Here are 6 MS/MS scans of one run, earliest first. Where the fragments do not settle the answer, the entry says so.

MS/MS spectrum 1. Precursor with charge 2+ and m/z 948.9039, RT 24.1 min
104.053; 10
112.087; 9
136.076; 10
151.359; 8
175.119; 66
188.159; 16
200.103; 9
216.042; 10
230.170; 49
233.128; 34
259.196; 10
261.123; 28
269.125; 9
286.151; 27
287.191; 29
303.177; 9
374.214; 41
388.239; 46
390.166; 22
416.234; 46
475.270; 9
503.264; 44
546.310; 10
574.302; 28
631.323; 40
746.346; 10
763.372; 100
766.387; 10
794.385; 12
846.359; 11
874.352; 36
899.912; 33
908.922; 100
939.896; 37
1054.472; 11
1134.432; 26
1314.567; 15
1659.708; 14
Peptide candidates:
1. (+229.16)-GESAGY(+79.97)MEPYEAQR (99%)
Share of listed intensity explained: 81%
Assignments: 104.053 = M immonium, 112.087 = R-NH3 immonium, 136.076 = Y immonium, 175.119 = y1, 200.103 = internal AQ, 216.042 = Y(ph) immonium, 230.170 = intact tag, 233.128 = internal PY-CO, 259.196 = a1, 261.123 = internal PY, 286.151 = y2-NH3, 287.191 = b1, 303.177 = y2, 374.214 = y3, 388.239 = a2, 390.166 = internal EPY, 416.234 = b2, 475.270 = a3, 503.264 = b3, 546.310 = a4, 574.302 = b4, 631.323 = b5, 746.346 = y6-NH3, 763.372 = y6, 846.359 = a6, 874.352 = b6, 899.912 = prec-H3PO4++, 939.896 = prec-H2O++, 1134.432 = b8

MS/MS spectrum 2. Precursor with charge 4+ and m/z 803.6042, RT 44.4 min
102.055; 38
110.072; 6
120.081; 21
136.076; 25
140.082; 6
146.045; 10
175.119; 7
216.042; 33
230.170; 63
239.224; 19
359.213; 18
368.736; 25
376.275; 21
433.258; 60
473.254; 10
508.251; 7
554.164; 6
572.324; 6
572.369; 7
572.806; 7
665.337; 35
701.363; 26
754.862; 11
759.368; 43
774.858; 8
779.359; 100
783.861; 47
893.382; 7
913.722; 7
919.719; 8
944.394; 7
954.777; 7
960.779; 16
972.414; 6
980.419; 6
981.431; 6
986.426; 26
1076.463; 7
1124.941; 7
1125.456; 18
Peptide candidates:
1. (+229.16)-ENVEY(+79.97)IEREES(+79.97)DGEYDEFGRK(+229.16) (65%)
2. (+229.16)-ENVEY(+79.97)IEREESDGEY(+79.97)DEFGRK(+229.16) (25%)
Assignments (top candidate): 102.055 = E immonium, 120.081 = F immonium, 136.076 = Y immonium, 216.042 = Y(ph) immonium, 230.170 = intact tag, 359.213 = b1, 368.736 = y4++, 376.275 = y1, 433.258 = y5++, 473.254 = b2, 572.324 = b3, 572.369 = y3-NH3, 665.337 = y9++, 701.363 = b4, 913.722 = y19+++, 944.394 = b5

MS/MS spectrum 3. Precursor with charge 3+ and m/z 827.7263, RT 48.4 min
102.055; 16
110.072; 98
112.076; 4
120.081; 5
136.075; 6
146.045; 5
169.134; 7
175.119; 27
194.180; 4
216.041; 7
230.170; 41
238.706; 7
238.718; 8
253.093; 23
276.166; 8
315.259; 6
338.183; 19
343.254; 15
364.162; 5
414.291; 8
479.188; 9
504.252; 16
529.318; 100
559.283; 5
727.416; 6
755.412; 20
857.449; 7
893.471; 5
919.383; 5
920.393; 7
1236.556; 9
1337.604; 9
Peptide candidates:
1. (+229.16)-IADPEHDHTGFLTEY(+79.97)VATR (98%)
Share of listed intensity explained: 85%
Assignments: 102.055 = E immonium, 110.072 = H immonium, 120.081 = F immonium, 136.075 = Y immonium, 175.119 = y1, 216.041 = Y(ph) immonium, 230.170 = intact tag, 253.093 = internal HD, 276.166 = y2, 315.259 = a1, 343.254 = b1, 364.162 = internal PEH, 414.291 = b2, 479.188 = internal DPEH, 504.252 = b7++, 529.318 = b3, 727.416 = a5, 755.412 = b5, 919.383 = y7, 1236.556 = y10, 1337.604 = y11

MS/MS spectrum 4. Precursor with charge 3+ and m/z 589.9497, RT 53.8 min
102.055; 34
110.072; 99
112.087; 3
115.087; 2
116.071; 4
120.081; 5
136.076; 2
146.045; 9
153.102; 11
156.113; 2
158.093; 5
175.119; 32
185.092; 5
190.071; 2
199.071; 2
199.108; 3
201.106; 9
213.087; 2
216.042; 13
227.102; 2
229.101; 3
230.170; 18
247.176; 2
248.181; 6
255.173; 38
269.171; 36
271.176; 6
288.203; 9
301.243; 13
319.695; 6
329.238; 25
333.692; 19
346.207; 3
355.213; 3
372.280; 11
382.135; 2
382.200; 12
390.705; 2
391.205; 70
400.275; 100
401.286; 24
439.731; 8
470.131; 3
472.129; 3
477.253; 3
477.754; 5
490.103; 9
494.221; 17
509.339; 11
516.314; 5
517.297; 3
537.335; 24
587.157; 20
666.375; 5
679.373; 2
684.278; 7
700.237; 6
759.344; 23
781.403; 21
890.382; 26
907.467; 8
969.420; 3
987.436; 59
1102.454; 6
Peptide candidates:
1. (+229.16)-VAHEDPMY(+79.97)DIIR (99%)
Share of listed intensity explained: 86%
Assignments: 102.055 = E immonium, 110.072 = H immonium, 112.087 = R-NH3 immonium, 136.076 = Y immonium, 158.093 = y1-NH3, 175.119 = y1, 185.092 = internal DP-CO, 201.106 = internal PM-CO, 213.087 = internal DP, 216.042 = Y(ph) immonium, 229.101 = internal PM, 230.170 = intact tag, 269.171 = b3++, 271.176 = y2-NH3, 288.203 = y2, 301.243 = a1, 329.238 = b1, 333.692 = b4++, 372.280 = a2, 382.135 = internal HED, 382.200 = b5-H2O++, 391.205 = b5++, 400.275 = b2, 401.286 = y3, 439.731 = b6++, 472.129 = internal PMY(+79.97), 490.103 = internal MY(+79.97)D, 494.221 = y7++, 509.339 = a3, 516.314 = y4, 537.335 = b3, 587.157 = internal DPMY(+79.97), 666.375 = b4, 684.278 = b9++, 700.237 = internal PMY(+79.97)DI, 759.344 = y5, 781.403 = b5, 890.382 = y6, 969.420 = y7-H2O, 987.436 = y7, 1102.454 = y8

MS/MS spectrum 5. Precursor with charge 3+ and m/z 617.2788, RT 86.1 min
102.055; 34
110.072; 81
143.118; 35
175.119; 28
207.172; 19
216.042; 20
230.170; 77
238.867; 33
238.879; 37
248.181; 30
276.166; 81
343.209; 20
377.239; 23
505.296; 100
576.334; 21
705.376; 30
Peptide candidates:
1. (+229.16)-FQAEPY(+79.97)GLEDDTR (99%)
Share of listed intensity explained: 62%
Assignments: 102.055 = E immonium, 175.119 = y1, 216.042 = Y(ph) immonium, 230.170 = intact tag, 276.166 = y2, 377.239 = b1, 505.296 = b2, 576.334 = b3, 705.376 = b4

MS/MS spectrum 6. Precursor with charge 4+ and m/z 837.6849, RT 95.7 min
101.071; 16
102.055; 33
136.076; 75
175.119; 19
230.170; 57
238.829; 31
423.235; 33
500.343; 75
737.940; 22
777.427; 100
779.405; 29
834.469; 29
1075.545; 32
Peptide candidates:
1. (+229.16)-LWLK(+229.16)PY(+79.97)VDLQAYEDPAQGALDFTR (75%)
2. (+229.16)-LWLK(+229.16)PYVDLQAY(+79.97)EDPAQGALDFTR (10%)
Assignments (top candidate): 101.071 = Q immonium, 102.055 = E immonium, 136.076 = Y immonium, 175.119 = y1, 230.170 = intact tag, 423.235 = y3, 500.343 = b4++, 777.427 = b8++, 779.405 = y7, 1075.545 = y10

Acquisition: The analysed material came from Homo sapiens. The sample: material: epithelial cells; health: HER2-positive breast cancer; extract: phosphotyrosine immunoprecipitation and IMAC phosphopeptide enrichment. Proteins were digested with trypsin. Mass spectrometer Q Exactive, fragmentation HCD.